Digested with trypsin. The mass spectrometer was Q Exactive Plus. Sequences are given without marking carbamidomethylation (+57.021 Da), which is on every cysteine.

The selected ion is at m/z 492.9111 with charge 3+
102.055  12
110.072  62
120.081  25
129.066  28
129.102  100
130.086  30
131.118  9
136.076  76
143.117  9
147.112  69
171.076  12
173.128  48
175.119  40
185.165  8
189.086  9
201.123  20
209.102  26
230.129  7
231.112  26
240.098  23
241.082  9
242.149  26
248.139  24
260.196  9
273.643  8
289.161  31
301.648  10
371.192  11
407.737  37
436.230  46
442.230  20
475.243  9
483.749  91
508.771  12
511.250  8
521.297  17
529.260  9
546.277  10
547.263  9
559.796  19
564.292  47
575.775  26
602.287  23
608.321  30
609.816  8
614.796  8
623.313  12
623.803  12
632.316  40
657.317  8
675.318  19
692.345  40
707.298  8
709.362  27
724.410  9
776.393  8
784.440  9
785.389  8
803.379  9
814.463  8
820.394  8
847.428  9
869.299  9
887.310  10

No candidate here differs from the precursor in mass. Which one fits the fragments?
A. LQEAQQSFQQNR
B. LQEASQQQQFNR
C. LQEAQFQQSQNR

B; LQEASQQQQFNR. Matches (b and y ions) = 7 for A, 12 for B and 6 for C.

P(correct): 0.99
Assignments: 564.292 [y4], 436.230 [y3], 175.119 [y1], 692.345 [y5], 289.161 [y2], 242.149 [b2], 120.081 [F immonium], 442.230 [b4], 675.318 [y5-NH3], 102.055 [E immonium], 371.192 [b3], 546.277 [y4-H2O], 529.260 [b5], 547.263 [y4-NH3], 803.379 [y6-NH3], 820.394 [y6], 657.317 [b6], 511.250 [b5-H2O], 785.389 [b7]